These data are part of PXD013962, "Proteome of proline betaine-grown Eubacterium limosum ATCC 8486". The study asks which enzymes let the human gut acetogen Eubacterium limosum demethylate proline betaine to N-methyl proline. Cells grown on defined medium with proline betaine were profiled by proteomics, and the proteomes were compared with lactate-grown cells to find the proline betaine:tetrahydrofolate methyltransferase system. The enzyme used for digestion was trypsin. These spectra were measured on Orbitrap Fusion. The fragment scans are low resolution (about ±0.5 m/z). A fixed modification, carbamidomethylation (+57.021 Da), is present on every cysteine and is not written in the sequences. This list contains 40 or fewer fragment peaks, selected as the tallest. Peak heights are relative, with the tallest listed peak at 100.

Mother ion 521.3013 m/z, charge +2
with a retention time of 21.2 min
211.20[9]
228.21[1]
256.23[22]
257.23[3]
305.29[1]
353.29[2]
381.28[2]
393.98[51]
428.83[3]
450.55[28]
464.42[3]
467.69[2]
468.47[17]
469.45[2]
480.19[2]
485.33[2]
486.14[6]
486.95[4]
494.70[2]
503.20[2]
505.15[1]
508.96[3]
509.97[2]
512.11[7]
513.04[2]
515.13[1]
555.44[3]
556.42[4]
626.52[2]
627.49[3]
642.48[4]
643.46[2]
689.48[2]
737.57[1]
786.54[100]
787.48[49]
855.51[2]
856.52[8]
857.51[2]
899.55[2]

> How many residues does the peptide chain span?
It has 11 residues.

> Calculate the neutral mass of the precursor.
The neutral mass is 1040.588 Da, from (m/z − 1.00728) × 2.

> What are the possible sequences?
AAIPGEVVASK
How sure: firm, 99%

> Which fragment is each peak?
256.23 b3+; 305.29 y3+; 393.98 y8++; 450.55 y9++; 503.20 y5+; 689.48 y7+; 786.54 y8+; 787.48 y8+ isotope; 899.55 y9+

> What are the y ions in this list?
y3, y5, y7, y8 and y9.

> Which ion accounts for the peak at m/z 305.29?
At m/z 305.29: y3+, corresponding to the last 3 residues (ASK), charge 1+.